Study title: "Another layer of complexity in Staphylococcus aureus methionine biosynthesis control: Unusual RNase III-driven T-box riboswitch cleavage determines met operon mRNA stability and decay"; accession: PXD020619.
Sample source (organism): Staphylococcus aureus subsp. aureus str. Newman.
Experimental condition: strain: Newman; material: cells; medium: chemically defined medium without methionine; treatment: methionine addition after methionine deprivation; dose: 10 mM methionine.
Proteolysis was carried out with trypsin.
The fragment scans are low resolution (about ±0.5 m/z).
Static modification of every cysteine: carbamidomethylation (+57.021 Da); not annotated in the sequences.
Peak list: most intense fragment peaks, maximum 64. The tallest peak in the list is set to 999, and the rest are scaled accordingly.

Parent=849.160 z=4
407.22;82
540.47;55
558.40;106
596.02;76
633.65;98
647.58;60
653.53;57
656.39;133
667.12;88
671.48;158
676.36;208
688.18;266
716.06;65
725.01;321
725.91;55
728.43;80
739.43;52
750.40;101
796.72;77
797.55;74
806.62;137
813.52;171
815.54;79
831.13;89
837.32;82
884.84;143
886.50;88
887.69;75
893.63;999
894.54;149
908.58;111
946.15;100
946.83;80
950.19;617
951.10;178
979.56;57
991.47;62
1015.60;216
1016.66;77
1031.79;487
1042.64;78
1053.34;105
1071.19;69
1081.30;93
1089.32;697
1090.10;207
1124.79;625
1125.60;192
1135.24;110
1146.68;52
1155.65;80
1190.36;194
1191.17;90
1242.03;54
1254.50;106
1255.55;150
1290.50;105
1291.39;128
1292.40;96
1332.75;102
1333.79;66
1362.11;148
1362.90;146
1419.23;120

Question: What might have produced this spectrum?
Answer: KTGATVIGSAEMADYLSSYHGVENVHGMNIGGK (confident)

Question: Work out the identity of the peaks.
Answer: 407.22 y(8)++; 540.47 b(6)-H2O; 558.40 b(6); 596.02 y(17)+++; 653.53 b(7)-H2O; 656.39 y(13)++; 667.12 b(14)++; 671.48 b(7); 676.36 y(7); 688.18 y(19)+++; 725.01 y(14)++; 728.43 b(8); 750.40 y(21)+++; 806.62 y(15)++; 813.52 y(8); 815.54 b(9); 886.50 b(10); 893.63 y(17)++; 908.58 y(26)+++; 950.19 y(18)++; 1015.60 b(11); 1016.66 b(11) iso1; 1031.79 y(19)++; 1089.32 y(20)++; 1124.79 y(21)++; 1146.68 b(12); 1155.65 y(11); 1190.36 y(22)++; 1242.03 b(24)++; 1254.50 y(12) or y(23)++; 1290.50 y(24)++; 1291.39 b(25)++; 1332.75 b(14); 1362.11 y(26)++

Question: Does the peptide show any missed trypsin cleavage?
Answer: Missed sites: 1, after K1.

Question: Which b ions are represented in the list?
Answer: b6, b7, b8, b9, b10, b11, b12, b14, b24 and b25.

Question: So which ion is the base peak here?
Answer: m/z 893.63 is labelled y(17)++, which refers to the last 17 residues (SSYHGVENVHGMNIGGK), charge 2+.